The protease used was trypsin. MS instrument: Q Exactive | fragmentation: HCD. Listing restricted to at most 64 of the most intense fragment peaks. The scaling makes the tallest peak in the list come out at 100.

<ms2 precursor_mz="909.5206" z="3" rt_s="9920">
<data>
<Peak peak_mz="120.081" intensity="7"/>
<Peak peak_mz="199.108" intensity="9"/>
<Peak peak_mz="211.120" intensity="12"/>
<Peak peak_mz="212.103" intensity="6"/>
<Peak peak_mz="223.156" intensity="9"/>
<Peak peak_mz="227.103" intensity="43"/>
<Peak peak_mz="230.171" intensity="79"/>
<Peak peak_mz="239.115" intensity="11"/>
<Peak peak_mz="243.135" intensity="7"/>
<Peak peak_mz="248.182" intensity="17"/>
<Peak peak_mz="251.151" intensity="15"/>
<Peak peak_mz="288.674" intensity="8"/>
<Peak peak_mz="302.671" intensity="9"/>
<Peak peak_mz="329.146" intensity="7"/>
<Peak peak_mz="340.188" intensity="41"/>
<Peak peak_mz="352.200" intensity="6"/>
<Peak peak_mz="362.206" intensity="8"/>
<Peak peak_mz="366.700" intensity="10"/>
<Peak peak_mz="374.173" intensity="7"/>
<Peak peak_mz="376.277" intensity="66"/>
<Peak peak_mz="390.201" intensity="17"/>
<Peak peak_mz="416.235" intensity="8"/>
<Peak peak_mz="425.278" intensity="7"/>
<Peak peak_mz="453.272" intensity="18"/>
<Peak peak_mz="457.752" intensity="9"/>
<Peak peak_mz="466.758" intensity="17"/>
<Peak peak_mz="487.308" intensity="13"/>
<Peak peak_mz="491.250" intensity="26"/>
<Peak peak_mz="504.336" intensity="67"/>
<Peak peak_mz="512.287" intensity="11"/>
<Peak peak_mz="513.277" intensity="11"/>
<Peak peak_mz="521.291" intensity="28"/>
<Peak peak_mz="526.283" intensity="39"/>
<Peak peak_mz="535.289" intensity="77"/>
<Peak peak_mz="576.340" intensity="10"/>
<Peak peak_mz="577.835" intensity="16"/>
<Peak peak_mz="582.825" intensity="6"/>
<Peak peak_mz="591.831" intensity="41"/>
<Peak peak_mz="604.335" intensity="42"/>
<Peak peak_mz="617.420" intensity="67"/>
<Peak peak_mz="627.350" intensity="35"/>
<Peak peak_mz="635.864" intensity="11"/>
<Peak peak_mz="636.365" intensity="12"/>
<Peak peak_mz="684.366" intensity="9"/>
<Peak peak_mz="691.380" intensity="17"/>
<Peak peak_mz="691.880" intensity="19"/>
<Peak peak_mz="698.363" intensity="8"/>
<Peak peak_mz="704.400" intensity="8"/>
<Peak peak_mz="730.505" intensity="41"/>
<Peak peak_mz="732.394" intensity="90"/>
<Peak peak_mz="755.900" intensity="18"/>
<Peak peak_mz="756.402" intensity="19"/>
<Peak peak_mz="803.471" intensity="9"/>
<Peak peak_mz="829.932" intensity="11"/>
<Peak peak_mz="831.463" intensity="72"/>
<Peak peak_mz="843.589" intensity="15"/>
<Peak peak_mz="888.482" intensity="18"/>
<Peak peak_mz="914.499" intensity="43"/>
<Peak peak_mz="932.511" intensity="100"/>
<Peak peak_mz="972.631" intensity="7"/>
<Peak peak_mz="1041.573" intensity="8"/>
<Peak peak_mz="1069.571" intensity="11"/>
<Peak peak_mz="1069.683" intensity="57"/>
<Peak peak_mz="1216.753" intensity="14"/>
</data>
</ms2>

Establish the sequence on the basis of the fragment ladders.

The precursor appears at m/z 909.5206 with charge 3+; its neutral mass is 2725.540 Da.

y series, reading in from the C-terminus, initial value water plus a proton (19.018):
y1 376.277: +357.259 = K(+229.16)
y2 504.336: +128.059 = Q
y3 617.420: +113.084 = L/I
y4 730.505: +113.085 = L/I
y5 843.589: +113.084 = L/I
y6 972.631: +129.042 = E
y7 1069.683: +97.052 = P
y8 1216.753: +147.070 = F
From the last y ion up to MH+: 1509.79 = residues left unassigned

b series (read from the N-terminus; start 1.007, a proton):
b1 390.201: +389.194 = C(+57.02) with the terminal +229.16
b2 491.250: +101.049 = T
b3 604.335: +113.085 = L/I
b4 732.394: +128.059 = Q
b5 831.463: +99.069 = V
b6 932.511: +101.048 = T
b7 1069.571: +137.060 = H

Between the cleavages of b 1069.571 and y 1216.753, by the precursor mass: 441.23 = residues left unassigned

Putting the steps together: (tmt)-C(cam)TLQVTH(441.23 Da)FPELLLQK(tmt). This is not a full sequence. Mass does not tell L from I, so L stands for either.

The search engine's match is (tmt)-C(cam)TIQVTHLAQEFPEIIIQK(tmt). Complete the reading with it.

Gap 441.23 -> LAQE (441.222)
The peptide's calculated mass is 2725.524 Da.

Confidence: 90%
Fragment assignments:
imm F 120.081
int. PE-CO 199.108
int. TH-CO 211.120
int. HL-CO 223.156
int. PE 227.103
tag ion 230.171
int. TH 239.115
int. EI 243.135
int. HL 251.151
int. AQE 329.146
int. PEI 340.188
int. THL 352.200
a1+ 362.206
int. EFP 374.173
y1+ 376.277
b1+ 390.201
int. PEII 453.272
y2-NH3+ 487.308
b2+ 491.250
y2+ 504.336
b7-H2O++ 526.283
b7++ 535.289
a3+ 576.340
b8-H2O++ 582.825
b8++ 591.831
b3+ 604.335
y3+ 617.420
b9++ 627.350
b10++ 691.380
b10++ isotope 691.880
a4+ 704.400
y4+ 730.505
b4+ 732.394
b11++ 755.900
b11++ isotope 756.402
a5+ 803.471
b5+ 831.463
y5+ 843.589
b6-H2O+ 914.499
b6+ 932.511
y6+ 972.631
a7+ 1041.573
b7+ 1069.571
y7+ 1069.683
y8+ 1216.753